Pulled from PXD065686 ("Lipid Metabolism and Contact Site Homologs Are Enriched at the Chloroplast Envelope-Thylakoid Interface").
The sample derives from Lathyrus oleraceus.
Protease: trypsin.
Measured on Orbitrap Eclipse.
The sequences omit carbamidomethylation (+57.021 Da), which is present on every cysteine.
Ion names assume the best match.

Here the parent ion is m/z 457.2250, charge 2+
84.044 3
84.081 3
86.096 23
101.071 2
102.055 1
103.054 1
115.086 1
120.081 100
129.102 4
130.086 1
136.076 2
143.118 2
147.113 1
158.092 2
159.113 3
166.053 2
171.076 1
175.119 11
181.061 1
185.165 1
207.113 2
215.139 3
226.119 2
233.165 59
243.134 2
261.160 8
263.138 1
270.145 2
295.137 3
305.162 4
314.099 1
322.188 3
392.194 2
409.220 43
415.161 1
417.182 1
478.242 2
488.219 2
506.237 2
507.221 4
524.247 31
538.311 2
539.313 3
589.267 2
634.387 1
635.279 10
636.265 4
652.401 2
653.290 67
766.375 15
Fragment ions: 84.044 E-H2O immonium, 86.096 L/I immonium, 102.055 E immonium, 120.081 F immonium, 158.092 y(1)-NH3, 175.119 y(1), 233.165 a(2), 261.160 b(2), 392.194 y(3)-NH3, 409.220 y(3), 506.237 y(4)-H2O, 507.221 y(4)-NH3, 524.247 y(4), 635.279 y(5)-H2O, 636.265 y(5)-NH3, 653.290 y(5)
First choice: IFEDFSR [50%]; alternatively IFDEFSR [10%]; alternatively something else [40%]
Neutral mass: 912.435 Da